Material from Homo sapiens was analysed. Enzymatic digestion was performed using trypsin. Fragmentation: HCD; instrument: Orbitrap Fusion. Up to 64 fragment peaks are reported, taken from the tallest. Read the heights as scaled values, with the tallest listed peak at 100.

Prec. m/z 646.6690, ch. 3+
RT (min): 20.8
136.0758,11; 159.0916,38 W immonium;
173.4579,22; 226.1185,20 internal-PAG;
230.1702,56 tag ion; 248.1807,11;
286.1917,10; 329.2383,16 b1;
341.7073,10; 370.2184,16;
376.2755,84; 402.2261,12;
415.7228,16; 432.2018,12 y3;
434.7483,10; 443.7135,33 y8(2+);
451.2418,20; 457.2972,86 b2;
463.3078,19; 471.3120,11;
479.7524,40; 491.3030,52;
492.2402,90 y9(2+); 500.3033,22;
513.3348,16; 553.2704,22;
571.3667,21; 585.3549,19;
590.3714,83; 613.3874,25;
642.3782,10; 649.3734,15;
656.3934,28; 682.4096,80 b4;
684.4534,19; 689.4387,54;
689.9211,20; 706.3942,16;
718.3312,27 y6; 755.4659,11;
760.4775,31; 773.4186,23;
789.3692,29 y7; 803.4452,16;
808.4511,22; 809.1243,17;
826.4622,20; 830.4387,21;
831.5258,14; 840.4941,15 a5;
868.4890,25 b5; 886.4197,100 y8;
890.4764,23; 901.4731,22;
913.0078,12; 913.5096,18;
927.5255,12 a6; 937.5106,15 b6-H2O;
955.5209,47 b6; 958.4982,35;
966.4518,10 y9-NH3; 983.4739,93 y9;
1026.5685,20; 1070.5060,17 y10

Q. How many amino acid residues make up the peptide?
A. 15 residues in total.

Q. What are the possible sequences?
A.
#1 [TMT6plex]-VQPQWSPPAGTQPC[Carbamidomethyl]R | near certain
Probably co-isolated: [TMT6plex]-LAGNAVYTK[TMT6plex]PSFTQEHK[TMT6plex] (4+), giving y1 376.2755, b3 471.3120, y2 513.3348, b4 585.3549, y3 642.3782, b5 656.3934, b6 755.4659